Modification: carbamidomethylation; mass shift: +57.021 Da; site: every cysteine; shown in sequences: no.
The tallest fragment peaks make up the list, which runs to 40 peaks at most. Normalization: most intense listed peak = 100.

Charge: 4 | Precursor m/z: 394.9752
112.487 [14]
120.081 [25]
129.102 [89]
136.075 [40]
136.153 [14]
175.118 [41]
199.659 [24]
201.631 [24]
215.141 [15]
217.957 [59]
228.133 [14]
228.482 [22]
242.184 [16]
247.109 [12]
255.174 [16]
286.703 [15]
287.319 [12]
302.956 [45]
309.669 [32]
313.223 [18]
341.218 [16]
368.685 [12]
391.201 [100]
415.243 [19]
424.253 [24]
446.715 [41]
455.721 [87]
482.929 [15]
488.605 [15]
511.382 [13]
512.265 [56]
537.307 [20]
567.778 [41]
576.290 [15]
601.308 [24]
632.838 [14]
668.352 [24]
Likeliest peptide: IKAIQLEYSEARR
Confidence in the match: secure, 99%
Mass error: -1.0 ppm
Intensity explained: 54%
Backbone bonds with an ion: 10 of 12
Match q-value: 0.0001
Taxon: Homo sapiens
Precursor neutral mass: 1575.872 Da
Interpreted peaks:
| m/z | ion |
|---|---|
| 175.118 | y1 |
| 201.631 | y3^2+ |
| 309.669 | y5^2+ |
| 391.201 | y6^2+ |
| 455.721 | y7^2+ |
| 512.265 | y8^2+ |
| 576.290 | y9^2+ |
| 632.838 | y10^2+ |
| 668.352 | y11^2+ |
| 488.605 | y12^3+ |
| 242.184 | b2 |
| 313.223 | b3 |
| 601.308 | y5-NH3 |
| 446.715 | y7-H2O^2+ |
| 567.778 | y9-NH3^2+ |
| 136.075 | immonium Y |

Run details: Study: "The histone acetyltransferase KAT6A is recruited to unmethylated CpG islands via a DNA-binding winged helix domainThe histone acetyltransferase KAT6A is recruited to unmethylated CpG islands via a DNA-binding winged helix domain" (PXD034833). The sample originates from Homo sapiens. Sample details: strain: HEK293; material: cells; extract: FLAG immunoprecipitation. Cleaved with trypsin. MS instrument: Q Exactive HF | fragmentation: HCD.